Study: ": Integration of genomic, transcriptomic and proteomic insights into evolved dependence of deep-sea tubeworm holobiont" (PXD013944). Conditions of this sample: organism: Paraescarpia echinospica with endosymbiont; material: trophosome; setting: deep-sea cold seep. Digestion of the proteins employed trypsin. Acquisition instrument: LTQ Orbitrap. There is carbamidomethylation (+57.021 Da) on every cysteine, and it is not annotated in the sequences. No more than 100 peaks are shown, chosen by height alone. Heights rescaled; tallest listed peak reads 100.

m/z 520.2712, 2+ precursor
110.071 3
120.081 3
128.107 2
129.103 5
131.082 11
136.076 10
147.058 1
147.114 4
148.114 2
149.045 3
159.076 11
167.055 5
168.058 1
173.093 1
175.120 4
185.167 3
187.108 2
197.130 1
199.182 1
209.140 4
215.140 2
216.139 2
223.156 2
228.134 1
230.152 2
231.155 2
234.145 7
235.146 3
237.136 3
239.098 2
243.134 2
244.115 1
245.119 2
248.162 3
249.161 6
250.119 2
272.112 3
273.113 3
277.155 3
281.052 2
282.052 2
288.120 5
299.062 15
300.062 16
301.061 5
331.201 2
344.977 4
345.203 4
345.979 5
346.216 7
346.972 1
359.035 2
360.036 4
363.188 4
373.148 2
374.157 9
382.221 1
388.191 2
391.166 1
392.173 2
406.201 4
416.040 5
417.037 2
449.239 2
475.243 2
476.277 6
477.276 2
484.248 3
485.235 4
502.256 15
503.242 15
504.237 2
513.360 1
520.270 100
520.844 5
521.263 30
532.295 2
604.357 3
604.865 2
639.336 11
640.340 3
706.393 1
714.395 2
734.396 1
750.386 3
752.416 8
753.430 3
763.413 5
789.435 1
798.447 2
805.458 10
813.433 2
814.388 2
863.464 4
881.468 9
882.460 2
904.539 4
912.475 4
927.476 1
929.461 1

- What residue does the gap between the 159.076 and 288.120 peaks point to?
  The spacing comes out at 129.044. That corresponds to glutamate (E), residue mass 129.043.

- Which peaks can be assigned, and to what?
  129.103  y1-H2O
131.082  a2
136.076  immonium Y
147.114  y1
159.076  b2
216.139  y2-H2O
234.145  y2
235.146  y2 isotope
288.120  b3
363.188  y3
388.191  int(ELY-H2O)
406.201  int(ELY)
476.277  y4
477.276  y4 isotope
520.270  precursor²⁺
639.336  y5
640.340  y5 isotope
734.396  y6-H2O
752.416  y6
863.464  y7-H2O
881.468  y7

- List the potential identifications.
  SAELYLESK
Reliability: confident, 99%

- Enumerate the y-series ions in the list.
  y1, y2, y3, y4, y5, y6 and y7.

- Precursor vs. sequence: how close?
  theoretical_mz=520.2689; error=+4.3 ppm.

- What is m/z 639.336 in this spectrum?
  The annotation at m/z 639.336 is y5, which stands for the last 5 residues (YLESK), charge 1+.

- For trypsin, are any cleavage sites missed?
  There are none.